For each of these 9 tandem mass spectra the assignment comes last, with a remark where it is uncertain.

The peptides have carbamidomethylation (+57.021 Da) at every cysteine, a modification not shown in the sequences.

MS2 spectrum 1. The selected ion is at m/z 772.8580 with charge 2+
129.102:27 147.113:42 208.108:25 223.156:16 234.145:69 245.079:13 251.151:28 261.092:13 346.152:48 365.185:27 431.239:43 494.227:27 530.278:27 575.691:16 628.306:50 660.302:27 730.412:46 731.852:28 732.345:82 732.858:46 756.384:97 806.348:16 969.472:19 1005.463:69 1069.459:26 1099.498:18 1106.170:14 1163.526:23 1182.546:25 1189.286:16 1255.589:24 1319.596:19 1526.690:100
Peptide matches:
* QPHLAEM[+15.9949]LDEMSK, 99%
Order not fixed by the main ion series: Q1-P2, A5-D9
Interpreted peaks:
1005.46,y9-CH4SO
234.15,y2
628.31,y11-CH4SO++
346.15,b3-NH3
147.11,y1
530.28,b5-NH3
129.10,y1-H2O
660.30,y11++
494.23,y4
365.19,y3
1069.46,y9
1182.55,y10
208.11,b2-H2O
1319.60,y11
806.35,b7-NH3

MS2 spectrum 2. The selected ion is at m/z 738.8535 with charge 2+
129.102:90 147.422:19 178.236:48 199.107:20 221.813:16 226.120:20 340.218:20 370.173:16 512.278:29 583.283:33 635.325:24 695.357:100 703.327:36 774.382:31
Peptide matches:
* KMGDITQPENKSE, 60%
Interpreted peaks:
703.33,y6
774.38,b7

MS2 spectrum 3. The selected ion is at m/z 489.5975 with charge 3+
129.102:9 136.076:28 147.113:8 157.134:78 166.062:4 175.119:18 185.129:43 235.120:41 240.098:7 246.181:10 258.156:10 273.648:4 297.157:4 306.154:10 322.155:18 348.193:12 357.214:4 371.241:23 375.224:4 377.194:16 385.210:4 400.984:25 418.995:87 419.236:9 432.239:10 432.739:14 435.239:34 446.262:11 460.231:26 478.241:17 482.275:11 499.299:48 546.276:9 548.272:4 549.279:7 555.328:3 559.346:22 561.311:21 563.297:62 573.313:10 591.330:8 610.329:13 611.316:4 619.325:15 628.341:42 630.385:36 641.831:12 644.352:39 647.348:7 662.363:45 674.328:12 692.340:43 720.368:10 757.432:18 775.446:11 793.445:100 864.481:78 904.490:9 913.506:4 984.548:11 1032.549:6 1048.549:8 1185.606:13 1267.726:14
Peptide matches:
* ALPHAATLEQLM[+15.9949]R, 99%
Order not fixed by the main ion series: A1-L2
Interpreted peaks:
157.13,a2
563.30,y4
499.30,y4-CH4SO
662.36,b7
692.34,y5
185.13,b2
628.34,y5-CH4SO
644.35,b7-H2O
435.24,y3
371.24,y3-CH4SO
561.31,b6
322.16,y2
757.43,b8-H2O
175.12,y1
478.24,internal PHAAT
377.19,internal PHAA
1185.61,y10
641.83,y11++
674.33,y5-H2O
775.45,b8
984.55,y9-CH4SO
258.16,y2-CH4SO
306.15,internal PHA
904.49,b9
419.24,b4
546.28,y4-NH3
1048.55,y9
1032.55,b10
913.51,y8-CH4SO
357.21,internal AATL

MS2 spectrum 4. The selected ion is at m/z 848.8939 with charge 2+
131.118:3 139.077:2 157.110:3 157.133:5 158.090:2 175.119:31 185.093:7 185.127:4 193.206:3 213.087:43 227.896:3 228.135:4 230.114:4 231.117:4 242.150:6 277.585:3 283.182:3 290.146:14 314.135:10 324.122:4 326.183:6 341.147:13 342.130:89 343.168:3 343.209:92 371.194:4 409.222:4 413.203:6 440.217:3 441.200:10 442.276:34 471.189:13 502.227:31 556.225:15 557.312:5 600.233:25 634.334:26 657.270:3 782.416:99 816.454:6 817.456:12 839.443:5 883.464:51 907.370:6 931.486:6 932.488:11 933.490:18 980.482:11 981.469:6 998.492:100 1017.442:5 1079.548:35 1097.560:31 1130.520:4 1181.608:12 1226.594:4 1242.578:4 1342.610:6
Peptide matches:
* [-17.0265]-QFPDEVDTPQDVPAR, 99%
Order not fixed by the main ion series: Q1-D4, P9-D11, P13-A14
Interpreted peaks:
998.49,y9
782.42,y7
343.21,y3
342.13,internal PDE
883.46,y8
213.09,internal PD
1079.55,y10-H2O
442.28,y4
1097.56,y10
175.12,y1
600.23,b5
556.23,internal PDEVD
471.19,b4
341.15,internal PQD
980.48,y9-H2O
314.14,internal DTP
441.20,internal PDEV
185.09,internal PD-CO
326.18,y3-NH3
413.20,internal VDTP
981.47,y9-NH3
1226.59,y11
324.12,internal PDE-H2O
657.27,internal PDEVDT
440.22,internal PQDV
157.11,y1-H2O

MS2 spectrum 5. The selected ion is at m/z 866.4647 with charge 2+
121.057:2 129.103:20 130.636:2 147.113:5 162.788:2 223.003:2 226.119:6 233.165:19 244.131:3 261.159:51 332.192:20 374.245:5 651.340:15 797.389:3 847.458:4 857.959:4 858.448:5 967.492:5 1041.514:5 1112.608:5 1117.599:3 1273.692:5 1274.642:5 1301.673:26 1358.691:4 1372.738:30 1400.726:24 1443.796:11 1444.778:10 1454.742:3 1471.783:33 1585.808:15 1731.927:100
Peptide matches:
* LFIMDARPTANAVANK, 99%
Order not fixed by the main ion series: L1-F2, M4-D5, A6-R7, P8-A12
Interpreted peaks:
1731.93,parent
261.16,b2
1471.78,b14
1372.74,a13
1301.67,b12
1400.73,b13
129.10,y1-H2O
332.19,y3
233.17,a2
1585.81,b15
651.34,b12++
147.11,y1
374.25,b3
1112.61,y11
1358.69,y13
857.96,parent-NH3++
847.46,b7
244.13,y2-NH3
1454.74,b14-NH3

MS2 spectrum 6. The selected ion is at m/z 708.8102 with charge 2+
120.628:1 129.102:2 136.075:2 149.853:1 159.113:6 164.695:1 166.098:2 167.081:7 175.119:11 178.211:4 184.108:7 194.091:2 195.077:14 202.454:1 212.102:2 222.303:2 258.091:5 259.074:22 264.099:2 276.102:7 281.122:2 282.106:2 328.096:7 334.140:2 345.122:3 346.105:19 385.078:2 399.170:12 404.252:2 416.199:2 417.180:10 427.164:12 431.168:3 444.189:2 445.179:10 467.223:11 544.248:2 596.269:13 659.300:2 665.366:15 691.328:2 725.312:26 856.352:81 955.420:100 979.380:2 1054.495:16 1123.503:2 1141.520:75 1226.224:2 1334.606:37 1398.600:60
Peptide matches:
* QM[+15.9949]SVVMEEYER, 99%
Order not fixed by the main ion series: Q1-M2, Y9-E10
Interpreted peaks:
955.42,y7
856.35,y6
1141.52,y9
725.31,y5
259.07,b2-NH3
346.11,b3-NH3
1054.50,y8
596.27,y4
467.22,y3
175.12,y1
445.18,b4-NH3
276.10,b2
258.09,b2-H2O
345.12,b3-H2O
444.19,b4-H2O
1123.50,y9-H2O
136.08,imm Y
212.10,b2-CH4SO
544.25,b5-NH3

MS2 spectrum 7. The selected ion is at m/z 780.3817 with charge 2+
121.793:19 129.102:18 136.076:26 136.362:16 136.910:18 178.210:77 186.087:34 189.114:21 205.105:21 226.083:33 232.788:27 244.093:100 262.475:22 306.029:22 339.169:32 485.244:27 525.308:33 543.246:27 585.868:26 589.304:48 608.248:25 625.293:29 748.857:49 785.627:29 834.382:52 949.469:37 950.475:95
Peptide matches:
* ENIQQINMPM[+15.9949]TPK, 90%
Order not fixed by the main ion series: E1-N2, I3-Q4, Q5-I6, N7-M8, P9-K13
Interpreted peaks:
244.09,b2
834.38,y7
589.30,y5
226.08,b2-H2O
339.17,b3-H2O
485.24,b4
129.10,y1-H2O

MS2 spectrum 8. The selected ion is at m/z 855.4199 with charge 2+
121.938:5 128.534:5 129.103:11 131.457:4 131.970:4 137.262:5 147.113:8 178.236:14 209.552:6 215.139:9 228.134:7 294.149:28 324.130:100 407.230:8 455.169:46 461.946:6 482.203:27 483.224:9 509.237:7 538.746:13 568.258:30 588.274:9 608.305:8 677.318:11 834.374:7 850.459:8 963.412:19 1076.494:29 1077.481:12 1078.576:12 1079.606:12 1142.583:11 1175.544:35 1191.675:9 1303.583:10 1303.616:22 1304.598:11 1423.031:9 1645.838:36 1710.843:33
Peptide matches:
* DAHMIHEELVQLM[+15.9949]K, 99%
Order not fixed by the main ion series: D1-H3, H6-E8
Interpreted peaks:
324.13,b3
455.17,b4
1175.54,b10
568.26,b5
1076.49,b9
294.15,y2
482.20,b8++
1303.62,b11
963.41,b8
538.75,b9++
129.10,y1-H2O
1142.58,y9
588.27,b10++
1191.68,y10-CH4SO
407.23,y3
147.11,y1
509.24,internal IHEE
228.13,internal VQ

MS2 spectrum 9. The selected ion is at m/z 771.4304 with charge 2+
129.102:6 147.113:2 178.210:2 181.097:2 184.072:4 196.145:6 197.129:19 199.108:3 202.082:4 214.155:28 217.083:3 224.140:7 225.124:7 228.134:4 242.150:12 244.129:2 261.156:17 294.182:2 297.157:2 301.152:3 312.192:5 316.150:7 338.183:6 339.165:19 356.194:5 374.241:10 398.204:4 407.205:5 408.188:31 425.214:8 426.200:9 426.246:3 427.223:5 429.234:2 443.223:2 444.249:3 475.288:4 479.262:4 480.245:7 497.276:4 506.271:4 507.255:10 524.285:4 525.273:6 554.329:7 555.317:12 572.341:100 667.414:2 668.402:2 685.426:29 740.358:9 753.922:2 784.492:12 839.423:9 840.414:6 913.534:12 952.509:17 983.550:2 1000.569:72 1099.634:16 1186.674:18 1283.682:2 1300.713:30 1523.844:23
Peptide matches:
* QLNSVSEVLPTLNK, 99%
Order not fixed by the main ion series: Q1-L2
Interpreted peaks:
572.34,y5
1000.57,y9
1300.71,y12
685.43,y6
214.16,a2
339.17,b3-NH3
1186.67,y11
261.16,y2
952.51,b9-H2O
1099.63,y10
242.15,b2
784.49,y7
913.53,y8
555.32,y5-NH3
374.24,y3
426.20,b4-NH3
740.36,b7-H2O
839.42,b8-H2O
425.21,b4-H2O
224.14,b2-H2O
316.15,internal VSE
225.12,b2-NH3
554.33,y5-H2O
338.18,b3-H2O
840.41,b8-NH3
129.10,y1-H2O
525.27,b5-NH3
312.19,internal LPT
356.19,b3
475.29,y4
228.13,internal LN
524.29,b5-H2O
184.07,internal NS-H2O
202.08,internal NS
199.11,internal PT
217.08,internal SE
301.15,internal NSV
1283.68,y12-NH3
294.18,internal LPT-H2O
147.11,y1
244.13,y2-NH3
443.22,b4
667.41,y6-H2O
668.40,y6-NH3
429.23,internal SEVL
983.55,y9-NH3
181.10,internal PT-H2O

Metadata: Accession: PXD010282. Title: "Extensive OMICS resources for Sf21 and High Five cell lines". Organisms in this study: Spodoptera frugiperda and Trichoplusia ni. Proteins were proteolysed with trypsin. Where isotope peaks gave a fragment's charge, it was converted to its singly charged m/z.